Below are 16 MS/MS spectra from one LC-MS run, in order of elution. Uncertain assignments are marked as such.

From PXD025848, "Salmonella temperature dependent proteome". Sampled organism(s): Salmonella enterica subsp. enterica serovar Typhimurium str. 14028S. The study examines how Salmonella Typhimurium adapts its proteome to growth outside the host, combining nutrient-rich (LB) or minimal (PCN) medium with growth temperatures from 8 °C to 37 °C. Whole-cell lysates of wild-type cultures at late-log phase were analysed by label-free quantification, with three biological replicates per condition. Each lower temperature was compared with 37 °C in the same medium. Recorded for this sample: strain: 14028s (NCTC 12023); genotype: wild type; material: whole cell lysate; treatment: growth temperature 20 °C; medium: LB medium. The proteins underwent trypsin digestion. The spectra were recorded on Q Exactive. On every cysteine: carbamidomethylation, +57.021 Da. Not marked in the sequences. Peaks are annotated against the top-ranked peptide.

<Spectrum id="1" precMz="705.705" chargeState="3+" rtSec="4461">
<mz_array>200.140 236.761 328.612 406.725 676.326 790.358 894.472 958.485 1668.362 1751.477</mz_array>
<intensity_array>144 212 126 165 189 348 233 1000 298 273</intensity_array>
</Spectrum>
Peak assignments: {"y17^2+": 958.485, "y7": 790.358, "y6": 676.326, "b2": 200.140}
Peptide call: AKETEGRIDILVNNAGVCR
Estimated probability: 60%
Next best: -

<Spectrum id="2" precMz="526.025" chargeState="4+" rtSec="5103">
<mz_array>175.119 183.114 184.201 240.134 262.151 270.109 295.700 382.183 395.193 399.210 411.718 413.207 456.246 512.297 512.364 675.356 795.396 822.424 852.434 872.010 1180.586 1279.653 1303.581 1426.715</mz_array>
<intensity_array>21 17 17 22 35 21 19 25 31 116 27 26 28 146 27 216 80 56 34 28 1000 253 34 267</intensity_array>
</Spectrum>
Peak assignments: {"b11": 1180.586, "b13": 1426.715, "b12": 1279.653, "y5": 675.356, "y4": 512.297, "y3": 399.210, "b14^2+": 795.396, "y6": 822.424, "y2": 262.151, "b8^2+": 456.246, "y6^2+": 411.718, "y3-NH3": 382.183, "internal PGD": 270.109, "y1": 175.119}
Peptide call: RPPGREAFPGDVFYLHSR
Estimated probability: 90%
Next best: -

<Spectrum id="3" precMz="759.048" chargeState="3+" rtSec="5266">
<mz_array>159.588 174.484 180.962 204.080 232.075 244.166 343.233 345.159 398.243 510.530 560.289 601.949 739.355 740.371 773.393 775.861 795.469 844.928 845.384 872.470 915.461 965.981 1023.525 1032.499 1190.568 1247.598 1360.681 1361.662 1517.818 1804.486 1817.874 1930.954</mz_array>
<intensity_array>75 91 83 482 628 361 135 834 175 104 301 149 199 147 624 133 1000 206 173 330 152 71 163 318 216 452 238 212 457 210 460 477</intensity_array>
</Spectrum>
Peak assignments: {"b3": 345.159, "b2": 232.075, "y7": 773.393, "a2": 204.080, "y18": 1930.954, "y17": 1817.874, "y12": 1247.598, "y2": 244.166, "y8": 872.470, "y9": 1032.499, "y5": 560.289, "y13": 1360.681, "y11": 1190.568, "y16^2+": 844.928, "b8": 915.461, "y3": 343.233, "y18^2+": 965.981}
Peptide call: CALIEAKELGGTCVNVGCVPK
Estimated probability: 99%
Next best: -

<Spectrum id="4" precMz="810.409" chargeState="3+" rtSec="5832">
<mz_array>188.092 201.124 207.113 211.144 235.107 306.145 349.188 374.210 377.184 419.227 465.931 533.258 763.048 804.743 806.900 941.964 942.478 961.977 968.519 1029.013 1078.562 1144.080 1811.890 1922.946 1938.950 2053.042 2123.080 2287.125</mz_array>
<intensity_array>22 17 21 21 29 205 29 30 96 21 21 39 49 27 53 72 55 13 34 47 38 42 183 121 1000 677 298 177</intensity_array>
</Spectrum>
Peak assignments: {"y18": 2053.042, "b3": 306.145, "y15": 1811.890, "y20": 2287.125, "y17-NH3": 1922.946, "b4": 377.184, "y16^2+": 941.964, "y20^3+": 763.048, "y20^2+": 1144.080, "y4": 533.258, "internal AY": 235.107, "a4": 349.188, "prec-NH3^3+": 804.743, "internal AYAL": 419.227, "internal AY-CO": 207.113, "internal SL": 201.124, "y17-NH3^2+": 961.977}
Peptide call: AAYALGASLGRYMENSLKEQEK
Estimated probability: 90%
Next best: -

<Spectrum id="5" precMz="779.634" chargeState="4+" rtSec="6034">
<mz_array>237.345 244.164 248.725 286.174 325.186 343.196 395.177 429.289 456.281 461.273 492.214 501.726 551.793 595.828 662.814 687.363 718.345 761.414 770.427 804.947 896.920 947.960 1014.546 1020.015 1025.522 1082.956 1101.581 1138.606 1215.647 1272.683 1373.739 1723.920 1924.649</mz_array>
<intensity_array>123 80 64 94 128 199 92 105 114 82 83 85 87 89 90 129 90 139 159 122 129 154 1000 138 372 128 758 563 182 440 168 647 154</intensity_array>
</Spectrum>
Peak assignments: {"y16": 1723.920, "y11": 1138.606, "y10": 1025.522, "y8": 761.414, "y15^2+": 804.947, "y2": 244.164}
Peptide call: ASPEHQPEAMNAEDPLFILYTSGSTGKPK
Estimated probability: 90%
Next best: -

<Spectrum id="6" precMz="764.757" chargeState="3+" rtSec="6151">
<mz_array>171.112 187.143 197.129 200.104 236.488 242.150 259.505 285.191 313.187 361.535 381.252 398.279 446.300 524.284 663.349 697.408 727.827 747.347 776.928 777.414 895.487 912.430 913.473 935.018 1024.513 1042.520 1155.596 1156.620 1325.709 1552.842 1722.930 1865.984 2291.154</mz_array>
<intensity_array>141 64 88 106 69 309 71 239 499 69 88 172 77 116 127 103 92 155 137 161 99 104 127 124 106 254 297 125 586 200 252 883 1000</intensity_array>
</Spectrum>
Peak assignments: {"y12": 1325.709, "b4": 313.187, "b3": 242.150, "y10": 1155.596, "y9": 1042.520, "y17": 1722.930, "a4": 285.191, "y15": 1552.842, "b2": 171.112, "y15^2+": 776.928, "y12^2+": 663.349, "y8": 913.473, "internal GAA": 200.104, "y9-H2O": 1024.513, "y4": 446.300}
Peptide call: IGAAIGSGIGGLGLIEENHSSLVK
Estimated probability: 90%
Next best: -

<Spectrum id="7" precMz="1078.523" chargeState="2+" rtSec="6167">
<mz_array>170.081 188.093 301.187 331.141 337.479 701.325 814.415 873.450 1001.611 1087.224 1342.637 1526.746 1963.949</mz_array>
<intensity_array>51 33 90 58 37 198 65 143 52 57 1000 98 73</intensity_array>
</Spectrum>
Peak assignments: {"y13": 1342.637, "b7": 701.325, "y9": 873.450, "y15": 1526.746, "y3": 301.187, "b8": 814.415, "b3": 331.141}
Peptide call: CGIGEIAIPENEPGSSIMPGK
Estimated probability: 90%
Next best: -

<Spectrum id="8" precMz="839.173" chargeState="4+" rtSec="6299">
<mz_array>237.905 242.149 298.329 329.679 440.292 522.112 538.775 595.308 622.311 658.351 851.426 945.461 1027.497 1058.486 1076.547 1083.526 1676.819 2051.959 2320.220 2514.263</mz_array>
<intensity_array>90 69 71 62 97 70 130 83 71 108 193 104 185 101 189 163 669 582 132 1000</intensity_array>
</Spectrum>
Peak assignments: {"y18": 2051.959, "b8": 851.426, "b10^2+": 538.775, "y6": 658.351, "b11^2+": 595.308, "y6^2+": 329.679}
Peptide call: AIAEHTDLPQILYNVPSRTGCDMLPETVGR
Estimated probability: 60%
Next best: -

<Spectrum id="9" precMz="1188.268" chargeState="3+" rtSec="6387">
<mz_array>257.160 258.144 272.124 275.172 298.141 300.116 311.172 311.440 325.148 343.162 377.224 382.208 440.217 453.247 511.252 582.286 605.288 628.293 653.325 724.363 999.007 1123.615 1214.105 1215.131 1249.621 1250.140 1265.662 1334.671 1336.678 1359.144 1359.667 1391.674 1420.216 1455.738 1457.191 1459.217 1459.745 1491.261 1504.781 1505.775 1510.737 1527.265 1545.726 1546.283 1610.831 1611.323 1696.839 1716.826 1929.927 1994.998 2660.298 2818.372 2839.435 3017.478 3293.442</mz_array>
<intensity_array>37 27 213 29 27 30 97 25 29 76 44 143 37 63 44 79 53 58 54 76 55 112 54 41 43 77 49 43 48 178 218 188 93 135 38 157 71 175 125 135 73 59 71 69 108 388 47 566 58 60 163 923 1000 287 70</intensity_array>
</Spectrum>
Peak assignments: {"y28": 2839.435, "y16": 1716.826, "y33^2+ 13C": 1611.323, "b3": 272.124, "y13": 1391.674, "y30^2+": 1491.261, "internal PAAAA": 382.208, "y29^2+": 1455.738, "y14 13C": 1505.775, "y14": 1504.781, "y33^2+": 1610.831, "internal NVP": 311.172, "y28^2+": 1420.216, "b7": 582.286, "b9": 724.363, "b4": 343.162, "y18": 1929.927, "b8": 653.325, "y3": 377.224, "b6": 511.252, "y12": 1334.671, "b5": 440.217, "b4-H2O": 325.148, "internal TGV": 258.144}
Peptide call: AEAAPAAAAPAAATGVKDVNVPDIGGDEVEVTEVMVK
Estimated probability: 90%
Next best: -

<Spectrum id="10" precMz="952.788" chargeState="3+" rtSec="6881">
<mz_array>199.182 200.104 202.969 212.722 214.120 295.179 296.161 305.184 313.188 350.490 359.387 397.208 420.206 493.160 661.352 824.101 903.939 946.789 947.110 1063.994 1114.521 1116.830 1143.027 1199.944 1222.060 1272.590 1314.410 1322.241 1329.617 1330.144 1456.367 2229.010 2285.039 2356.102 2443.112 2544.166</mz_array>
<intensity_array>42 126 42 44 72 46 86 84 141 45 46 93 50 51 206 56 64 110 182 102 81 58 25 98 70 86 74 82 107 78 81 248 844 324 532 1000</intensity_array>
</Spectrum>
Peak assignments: {"y25": 2544.166, "y22": 2285.039, "y24": 2443.112, "y23": 2356.102, "y7": 661.352, "prec-NH3^3+": 947.110, "b3": 313.188, "b2": 200.104, "prec-H2O^3+": 946.789, "y20^2+": 1063.994, "b4-NH3": 397.208, "b3-NH3": 296.161, "y25^2+": 1272.590, "y3": 305.184, "y21^2+": 1114.521, "y24^2+": 1222.060, "y4": 420.206, "b3-H2O": 295.179, "y22^2+": 1143.027}
Peptide call: QAITSAGTGCMAALDAERYLDGLADASK
Estimated probability: 90%
Next best: -

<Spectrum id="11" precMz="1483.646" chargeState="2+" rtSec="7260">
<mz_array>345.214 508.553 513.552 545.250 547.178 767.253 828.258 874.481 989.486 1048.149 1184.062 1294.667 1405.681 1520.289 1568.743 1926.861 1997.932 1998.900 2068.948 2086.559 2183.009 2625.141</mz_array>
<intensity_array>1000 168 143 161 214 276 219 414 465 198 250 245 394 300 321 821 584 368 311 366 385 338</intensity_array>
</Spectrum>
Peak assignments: {"y3": 345.214, "y17": 1926.861, "y18": 1997.932, "y9": 989.486, "y8": 874.481, "y20": 2183.009, "y19": 2068.948, "b8-NH3": 767.253, "b6-NH3": 547.178}
Peptide call: GGDGNYGYNAATEEYGNMIDMGILDPTK
Estimated probability: 90%
Next best: -

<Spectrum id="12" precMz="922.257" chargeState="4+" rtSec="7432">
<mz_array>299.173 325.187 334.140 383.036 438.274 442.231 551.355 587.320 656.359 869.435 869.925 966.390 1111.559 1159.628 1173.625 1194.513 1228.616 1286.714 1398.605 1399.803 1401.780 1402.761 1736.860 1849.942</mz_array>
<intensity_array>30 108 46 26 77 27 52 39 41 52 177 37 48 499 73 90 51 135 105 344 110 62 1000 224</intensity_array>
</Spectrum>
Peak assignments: {"y16": 1736.860, "b13": 1399.803, "y17": 1849.942, "b12": 1286.714, "internal IPN": 325.187, "internal IIPN": 438.274, "b11": 1173.625, "internal PNILI": 551.355, "y10": 1111.559, "b11^2+": 587.320, "internal EQAL": 442.231}
Peptide call: DISPQAPTHILIIPNILIPTVNDVTAEHEQALGR
Estimated probability: 60%
Next best: -

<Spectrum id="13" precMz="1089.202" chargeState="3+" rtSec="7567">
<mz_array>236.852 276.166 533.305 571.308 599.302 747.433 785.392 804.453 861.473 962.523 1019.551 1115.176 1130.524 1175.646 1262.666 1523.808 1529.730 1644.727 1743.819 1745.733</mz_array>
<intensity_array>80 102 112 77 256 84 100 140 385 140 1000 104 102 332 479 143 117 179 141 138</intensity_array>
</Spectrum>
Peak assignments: {"y11": 1019.551, "y14": 1262.666, "y9": 861.473, "y13": 1175.646, "b6": 599.302, "b15": 1644.727, "y10": 962.523, "y8": 804.453, "y5": 533.305, "y2": 276.166, "b7": 785.392, "y7": 747.433, "a6": 571.308}
Peptide call: TTGPEIWEDTDGQVDVFISGVGTGGTLTGVTR
Estimated probability: 90%
Next best: -

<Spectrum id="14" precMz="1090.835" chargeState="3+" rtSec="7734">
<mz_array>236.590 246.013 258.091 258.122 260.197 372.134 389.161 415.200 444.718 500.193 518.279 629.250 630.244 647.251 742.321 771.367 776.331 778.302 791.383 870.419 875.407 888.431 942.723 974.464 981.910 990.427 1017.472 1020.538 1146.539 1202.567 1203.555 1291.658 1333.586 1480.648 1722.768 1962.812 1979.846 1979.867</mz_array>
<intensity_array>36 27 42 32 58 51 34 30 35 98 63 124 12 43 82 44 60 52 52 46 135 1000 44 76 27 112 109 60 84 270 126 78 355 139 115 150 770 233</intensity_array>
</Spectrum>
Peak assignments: {"y8": 888.431, "y17": 1979.846, "y12": 1333.586, "y11": 1202.567, "y17-NH3": 1962.812, "y13": 1480.648, "b8": 875.407, "y15": 1722.768, "y17^2+": 990.427, "y9": 1017.472, "internal PCNQ": 500.193, "b12": 1291.658, "b9": 974.464, "y4": 518.279, "b7": 776.331, "y2": 260.197, "internal PCNQFM": 778.302, "y7": 791.383, "internal PCN": 372.134, "y8-H2O": 870.419, "internal PC": 258.091, "y8^2+": 444.718, "b2": 258.122, "y17-NH3^2+": 981.910}
Peptide call: AWADQGFVVLGFPCNQFMGQEPGSEEEIK
Estimated probability: 99%
Next best: -

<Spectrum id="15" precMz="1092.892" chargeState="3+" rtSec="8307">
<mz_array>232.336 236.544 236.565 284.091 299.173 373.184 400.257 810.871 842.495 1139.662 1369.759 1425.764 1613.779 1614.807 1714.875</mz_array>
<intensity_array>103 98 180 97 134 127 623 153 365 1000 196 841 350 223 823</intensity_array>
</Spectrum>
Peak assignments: {"y11": 1139.662, "y14": 1425.764, "y17": 1714.875, "y4": 400.257, "y8": 842.495, "internal VAQ": 299.173, "b4-H2O": 373.184}
Peptide call: GVSFFNSVGGNVVAQVTGMGDNPSLSELIGPVK
Estimated probability: 60%
Next best: -

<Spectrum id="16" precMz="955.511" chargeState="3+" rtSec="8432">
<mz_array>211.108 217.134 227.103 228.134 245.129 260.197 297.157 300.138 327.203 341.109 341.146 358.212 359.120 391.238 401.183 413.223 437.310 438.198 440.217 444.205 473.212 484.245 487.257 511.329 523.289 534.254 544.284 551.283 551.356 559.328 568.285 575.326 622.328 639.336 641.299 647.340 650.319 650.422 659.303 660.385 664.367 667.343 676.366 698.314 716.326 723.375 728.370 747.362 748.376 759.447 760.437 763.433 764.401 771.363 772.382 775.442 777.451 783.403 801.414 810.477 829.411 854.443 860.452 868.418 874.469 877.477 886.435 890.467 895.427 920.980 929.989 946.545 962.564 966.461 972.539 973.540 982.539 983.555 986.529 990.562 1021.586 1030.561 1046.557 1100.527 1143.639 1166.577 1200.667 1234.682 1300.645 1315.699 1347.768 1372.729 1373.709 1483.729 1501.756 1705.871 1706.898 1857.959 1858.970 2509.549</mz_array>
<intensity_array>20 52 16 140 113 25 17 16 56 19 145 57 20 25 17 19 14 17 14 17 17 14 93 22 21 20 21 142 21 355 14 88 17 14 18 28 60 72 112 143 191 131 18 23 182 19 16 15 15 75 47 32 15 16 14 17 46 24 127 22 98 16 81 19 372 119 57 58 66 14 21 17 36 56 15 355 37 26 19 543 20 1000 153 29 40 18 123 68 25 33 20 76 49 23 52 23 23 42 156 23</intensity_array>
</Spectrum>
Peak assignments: {"y10": 1030.561, "b9": 990.562, "y8": 874.469, "y5": 559.328, "y9": 973.540, "internal PENPII": 664.367, "internal PEN": 341.146, "internal PENPI": 551.283, "b2": 228.134, "b6": 667.343, "y12": 1200.667, "b8": 877.477, "b8-NH3": 860.452, "y14": 1372.729, "y7": 759.447, "b6-NH3": 650.319, "b3": 327.203, "y15": 1501.756, "y11": 1143.639, "a9": 962.564, "y13": 1315.699, "y2": 260.197, "y3": 391.238, "internal EGDG": 359.120, "b2-NH3": 211.108, "internal PAML": 413.223, "internal PENP": 438.198, "internal TPAM": 401.183, "internal PAM": 300.138, "internal PE": 227.103, "b7-NH3": 747.362, "b7": 764.401, "internal NVPE": 440.217}
Peptide call: LNVPENPIIP[Oxidation]FIEGDGIGVDVTPAMLK
Estimated probability: 99%
Next best: -